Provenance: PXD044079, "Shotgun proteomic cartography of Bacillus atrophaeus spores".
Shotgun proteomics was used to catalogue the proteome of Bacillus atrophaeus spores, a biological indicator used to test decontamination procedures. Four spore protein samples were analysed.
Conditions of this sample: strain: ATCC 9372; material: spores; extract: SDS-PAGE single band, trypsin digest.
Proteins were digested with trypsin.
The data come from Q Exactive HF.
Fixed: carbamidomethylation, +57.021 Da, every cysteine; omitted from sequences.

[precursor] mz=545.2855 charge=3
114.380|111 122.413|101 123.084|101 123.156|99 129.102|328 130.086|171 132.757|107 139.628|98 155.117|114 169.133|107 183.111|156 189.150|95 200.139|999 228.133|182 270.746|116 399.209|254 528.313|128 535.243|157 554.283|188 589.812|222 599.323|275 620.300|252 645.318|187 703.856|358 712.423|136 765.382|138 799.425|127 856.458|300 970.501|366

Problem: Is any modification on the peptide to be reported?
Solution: The answer is no.

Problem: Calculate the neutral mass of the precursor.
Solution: (m/z − 1.00728) × 3 = 1632.835 Da.

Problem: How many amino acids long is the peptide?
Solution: Residue count: 15.

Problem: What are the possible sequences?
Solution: NIVEAHNGSITVHSR (0.99)

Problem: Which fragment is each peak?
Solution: y3 (399.209), y5 (599.323), y8 (856.458), y9 (970.501), y10++ (554.283), y13++ (703.856), b2 (228.133), y12-H2O++ (645.318), a2 (200.139)

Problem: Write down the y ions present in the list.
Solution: y3, y5, y8, y9, y10 and y13.

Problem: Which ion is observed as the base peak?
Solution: m/z 200.139 is due to a2, that is, the first 2 residues (NI), charge 1+, minus CO.

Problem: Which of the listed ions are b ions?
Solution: b2.

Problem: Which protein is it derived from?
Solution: histidine kinase (BATR1942_09435, A0ABM5LY18), residues 560 to 574.